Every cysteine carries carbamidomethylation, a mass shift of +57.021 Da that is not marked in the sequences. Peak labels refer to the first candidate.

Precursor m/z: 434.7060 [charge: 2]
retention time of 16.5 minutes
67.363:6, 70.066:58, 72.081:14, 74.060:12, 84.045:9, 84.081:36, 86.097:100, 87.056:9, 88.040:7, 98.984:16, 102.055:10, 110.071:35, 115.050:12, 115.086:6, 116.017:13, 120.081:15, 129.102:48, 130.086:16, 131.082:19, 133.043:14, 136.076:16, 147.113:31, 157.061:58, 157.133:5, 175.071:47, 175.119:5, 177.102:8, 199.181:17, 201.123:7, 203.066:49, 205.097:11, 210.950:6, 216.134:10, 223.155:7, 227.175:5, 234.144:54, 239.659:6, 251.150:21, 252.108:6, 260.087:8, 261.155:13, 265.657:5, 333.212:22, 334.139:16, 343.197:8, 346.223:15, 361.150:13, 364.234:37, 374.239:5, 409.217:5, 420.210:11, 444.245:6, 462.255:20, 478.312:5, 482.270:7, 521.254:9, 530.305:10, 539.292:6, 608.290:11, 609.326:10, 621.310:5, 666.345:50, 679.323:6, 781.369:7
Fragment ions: {"234.144": "y2+", "666.345": "y6+", "203.066": "b2+", "129.102": "y1-H2O+", "175.071": "a2+", "84.081": "K-NH3 immonium", "147.113": "y1+", "333.212": "y3+", "462.255": "y4+", "130.086": "y1-NH3+", "334.139": "internal-GFE", "120.081": "F immonium", "72.081": "V immonium", "609.326": "y5+", "216.134": "y2-H2O+", "102.055": "E immonium", "84.045": "E-H2O immonium", "260.087": "b3+", "781.369": "y7+", "88.040": "D immonium", "444.245": "y4-H2O+"}
Assignment: SDGFEVSK [secure, 99%]
PTMs: none; Molecular formula: C37H57N9O15; Theoretical neutral mass: 867.3974 Da; Precursor mass error: +0.0 ppm; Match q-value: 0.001; Precursor neutral mass: 867.397 Da; Stretches of unproven order: none
Probable second peptide in the scan: HLIPCASTGESK [z=3] - b2+ 251.150, b3+ 364.234, y4+ 420.210, y5+ 521.254, y6+ 608.290, y7+ 679.323

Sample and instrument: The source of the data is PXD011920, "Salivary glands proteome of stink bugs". Sample conditions: material: salivary glands (mature females); extract: soluble protein, trypsin digest. The protease here was trypsin. Data acquired on Q Exactive Plus.